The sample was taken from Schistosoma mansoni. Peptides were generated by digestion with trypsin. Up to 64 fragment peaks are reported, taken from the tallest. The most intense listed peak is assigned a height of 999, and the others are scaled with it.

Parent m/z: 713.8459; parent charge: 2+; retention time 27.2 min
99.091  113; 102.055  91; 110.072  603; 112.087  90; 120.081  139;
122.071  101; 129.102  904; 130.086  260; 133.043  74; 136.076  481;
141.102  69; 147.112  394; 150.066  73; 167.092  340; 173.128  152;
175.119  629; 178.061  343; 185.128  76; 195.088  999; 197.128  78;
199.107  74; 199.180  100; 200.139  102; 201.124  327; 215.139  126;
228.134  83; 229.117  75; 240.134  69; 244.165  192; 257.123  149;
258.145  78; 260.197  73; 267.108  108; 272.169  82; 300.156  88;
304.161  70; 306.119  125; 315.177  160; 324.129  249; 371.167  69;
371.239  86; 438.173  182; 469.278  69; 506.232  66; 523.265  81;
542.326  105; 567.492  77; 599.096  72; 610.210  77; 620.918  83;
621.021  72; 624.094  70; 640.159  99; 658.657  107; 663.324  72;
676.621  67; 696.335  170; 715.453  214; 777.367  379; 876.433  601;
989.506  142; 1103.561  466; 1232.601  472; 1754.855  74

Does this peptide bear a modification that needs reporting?
Yes, modified as follows: carbamidomethylation on C9.

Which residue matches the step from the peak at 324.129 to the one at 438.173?
For a gap of 114.044, the match is asparagine (N), with residue mass 114.043.

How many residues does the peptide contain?
It contains 13 residues.

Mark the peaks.
y1 (175.119), y6 (663.324), y7 (777.367), y8 (876.433), y10 (1103.561), y11 (1232.601), b2 (195.088), b3 (324.129), b4 (438.173), b3-18 (306.119), a2 (167.092), int. NI-28 (200.139), int. NI (228.134), int. HE (267.108), imm. E (102.055), imm. H (110.072), imm. R-17 (112.087), imm. C(cam) (133.043)

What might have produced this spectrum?
GHENIVNSC[Carbamidomethyl]AVAR - 99%

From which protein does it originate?
U5 small nuclear ribonucleoprotein 40 kDa protein (G4VPH0), residues 155 to 167.

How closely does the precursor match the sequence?
Calculated m/z 713.8464 implies an error of -0.7 ppm.

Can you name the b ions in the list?
b2, b3 and b4.

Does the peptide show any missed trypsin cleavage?
No, none.